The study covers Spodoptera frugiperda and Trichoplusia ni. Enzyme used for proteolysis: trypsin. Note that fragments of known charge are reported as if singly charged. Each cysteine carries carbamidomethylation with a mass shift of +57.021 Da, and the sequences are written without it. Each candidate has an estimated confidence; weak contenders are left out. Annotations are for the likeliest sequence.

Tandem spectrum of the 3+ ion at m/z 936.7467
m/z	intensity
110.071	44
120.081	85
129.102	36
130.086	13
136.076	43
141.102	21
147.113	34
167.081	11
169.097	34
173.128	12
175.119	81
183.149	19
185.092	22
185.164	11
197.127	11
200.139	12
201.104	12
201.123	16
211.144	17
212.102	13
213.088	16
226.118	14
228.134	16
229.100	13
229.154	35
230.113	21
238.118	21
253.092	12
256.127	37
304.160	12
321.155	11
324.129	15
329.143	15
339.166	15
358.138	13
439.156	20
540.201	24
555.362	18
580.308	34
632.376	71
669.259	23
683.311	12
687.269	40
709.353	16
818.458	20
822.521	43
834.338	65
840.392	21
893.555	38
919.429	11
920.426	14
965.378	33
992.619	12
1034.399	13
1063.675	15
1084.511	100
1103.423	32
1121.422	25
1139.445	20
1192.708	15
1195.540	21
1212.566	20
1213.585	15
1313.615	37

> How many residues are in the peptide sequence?
It has 24 residues.

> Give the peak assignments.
{"imm(H)": 110.071, "imm(F)": 120.081, "imm(Y)": 136.076, "int PA-28": 141.102, "int SP-18": 167.081, "int PA": 169.097, "y1": 175.119, "int SP": 185.092, "int PM-28": 201.104, "int TQ-18": 212.102, "int PM": 229.100, "int TQ": 230.113, "int SPA-18": 238.118, "int HD": 253.092, "int SPA": 256.127, "y2": 304.160, "b3": 324.129, "b4": 439.156, "b5": 540.201, "y4": 580.308, "b6-18": 669.259, "b6": 687.269, "y5": 709.353, "b7": 834.338, "y6": 840.392, "y7-18": 919.429, "b8": 965.378, "b9-18": 1034.399, "y8": 1084.511, "b10-18": 1121.422, "b10": 1139.445, "y9-17": 1195.540, "y9": 1212.566, "y10": 1313.615}

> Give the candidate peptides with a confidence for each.
- DAHDTFFMSSPASTTQFPMEYLER (very strong)